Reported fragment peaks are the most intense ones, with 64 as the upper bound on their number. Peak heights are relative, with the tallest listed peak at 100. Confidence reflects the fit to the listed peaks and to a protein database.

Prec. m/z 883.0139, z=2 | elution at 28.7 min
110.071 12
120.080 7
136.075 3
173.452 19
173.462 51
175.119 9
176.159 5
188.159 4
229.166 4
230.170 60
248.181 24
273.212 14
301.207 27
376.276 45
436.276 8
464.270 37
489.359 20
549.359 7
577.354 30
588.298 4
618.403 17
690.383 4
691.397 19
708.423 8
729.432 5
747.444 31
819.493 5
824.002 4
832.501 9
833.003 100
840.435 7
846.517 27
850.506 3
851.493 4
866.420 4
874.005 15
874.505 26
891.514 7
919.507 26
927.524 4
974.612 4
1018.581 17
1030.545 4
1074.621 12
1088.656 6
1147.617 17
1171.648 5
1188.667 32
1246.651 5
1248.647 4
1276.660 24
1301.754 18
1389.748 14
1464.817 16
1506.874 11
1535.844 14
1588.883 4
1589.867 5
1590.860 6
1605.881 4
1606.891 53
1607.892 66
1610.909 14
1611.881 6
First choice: (+229.16)-AYINK(+100.02)VEELK(+229.16) - highly likely
Modified residues: a TMT 6/10/11-plex tag on the N-terminus, succinylation on K5 and a TMT 6/10/11-plex tag on K10
Precursor mass error: +3.3 ppm
Bond coverage: 9 of 9
Protein match: Acyl-CoA-binding protein (DBI, P07108)
Protein positions: 73-82
Taxon: Homo sapiens
Order taken from the database: none
Peak labels:
m/z 136.075: imm. Y
m/z 230.170: tag ion
m/z 273.212: a1
m/z 301.207: b1
m/z 376.276: y1
m/z 436.276: a2
m/z 464.270: b2
m/z 489.359: y2
m/z 549.359: a3
m/z 577.354: b3
m/z 618.403: y3
m/z 691.397: b4
m/z 729.432: y4-H2O
m/z 747.444: y4
m/z 846.517: y5
m/z 874.005: precursor-H2O²⁺
m/z 874.505: precursor-NH3²⁺
m/z 891.514: a5
m/z 919.507: b5
m/z 1018.581: b6
m/z 1074.621: y6
m/z 1147.617: b7
m/z 1171.648: y7-NH3
m/z 1188.667: y7
m/z 1276.660: b8
m/z 1301.754: y8
m/z 1389.748: b9
m/z 1464.817: y9

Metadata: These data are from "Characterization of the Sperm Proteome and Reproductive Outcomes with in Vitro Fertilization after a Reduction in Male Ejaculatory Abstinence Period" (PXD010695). The sample was obtained from Homo sapiens. Recorded for this sample: material: sperm from semen; clinical group: normal. Proteolysis: trypsin. MS/MS on Orbitrap Fusion, fragmentation by HCD.